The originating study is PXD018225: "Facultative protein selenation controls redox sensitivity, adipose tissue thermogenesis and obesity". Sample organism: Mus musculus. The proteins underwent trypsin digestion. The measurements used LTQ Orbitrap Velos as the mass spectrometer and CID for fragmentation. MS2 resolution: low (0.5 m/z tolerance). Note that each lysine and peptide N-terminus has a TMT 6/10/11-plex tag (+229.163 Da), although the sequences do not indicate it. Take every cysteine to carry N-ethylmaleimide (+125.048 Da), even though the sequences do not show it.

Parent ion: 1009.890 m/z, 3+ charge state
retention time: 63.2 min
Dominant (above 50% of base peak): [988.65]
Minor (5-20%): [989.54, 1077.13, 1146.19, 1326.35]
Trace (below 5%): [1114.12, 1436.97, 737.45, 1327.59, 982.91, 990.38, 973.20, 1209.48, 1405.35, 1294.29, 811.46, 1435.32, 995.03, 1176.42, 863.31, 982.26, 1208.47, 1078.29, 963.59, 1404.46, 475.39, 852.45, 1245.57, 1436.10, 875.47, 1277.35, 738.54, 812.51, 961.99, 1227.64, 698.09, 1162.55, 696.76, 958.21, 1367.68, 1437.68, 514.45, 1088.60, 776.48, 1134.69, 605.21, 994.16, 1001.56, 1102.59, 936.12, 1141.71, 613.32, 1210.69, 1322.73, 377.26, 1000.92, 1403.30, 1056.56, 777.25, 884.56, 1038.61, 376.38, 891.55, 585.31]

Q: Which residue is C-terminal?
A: K = lysine.

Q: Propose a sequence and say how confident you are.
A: FHVM(+15.99)DVQGSTEASAIKDYVVK (prob. 0.99)

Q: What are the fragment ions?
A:
ion	m/z
y4	737.45
y4 isotope	738.54
y16²⁺	1077.13
b17²⁺	1146.19
y18²⁺	1208.47
y20²⁺	1326.35

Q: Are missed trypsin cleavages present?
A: The count is 1, after K16.

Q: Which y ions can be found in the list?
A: y4, y16, y18 and y20.

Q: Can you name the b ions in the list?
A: b17.

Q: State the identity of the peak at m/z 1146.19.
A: At m/z 1146.19: b17²⁺, corresponding to the first 17 residues (FHVMDVQGSTEASAIKD), charge 2+.